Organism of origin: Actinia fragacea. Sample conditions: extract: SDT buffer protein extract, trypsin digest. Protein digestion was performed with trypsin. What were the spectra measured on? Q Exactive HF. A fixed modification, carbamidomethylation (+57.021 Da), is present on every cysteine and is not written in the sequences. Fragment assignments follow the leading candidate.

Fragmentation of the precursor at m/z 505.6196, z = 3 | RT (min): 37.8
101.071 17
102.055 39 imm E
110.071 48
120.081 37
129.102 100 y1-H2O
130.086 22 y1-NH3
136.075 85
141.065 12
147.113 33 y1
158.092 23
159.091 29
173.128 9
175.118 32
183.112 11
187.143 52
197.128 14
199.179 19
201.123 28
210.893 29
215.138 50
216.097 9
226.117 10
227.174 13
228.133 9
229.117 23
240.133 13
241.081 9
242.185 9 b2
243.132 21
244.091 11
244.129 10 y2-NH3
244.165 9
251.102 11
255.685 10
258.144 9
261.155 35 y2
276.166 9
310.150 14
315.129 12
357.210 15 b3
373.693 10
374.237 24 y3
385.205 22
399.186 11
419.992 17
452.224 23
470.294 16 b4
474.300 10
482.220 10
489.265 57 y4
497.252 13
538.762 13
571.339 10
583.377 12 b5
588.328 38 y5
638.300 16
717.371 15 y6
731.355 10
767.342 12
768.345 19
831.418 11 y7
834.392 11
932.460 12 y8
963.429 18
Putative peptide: LKDIITNEVDLNK - 99%
Modified residues: none | Chemical formula: C66H115N17O23 | Monoisotopic mass: 1513.8352 Da | Precursor error: +1.2 ppm | Intensity explained: 33% | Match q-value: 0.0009 | Protein match: Reticulocalbin-2-like (LOC116288785, A0A6P8HFX3) | Position in protein: 146-158 | Observed mass: 1513.837 Da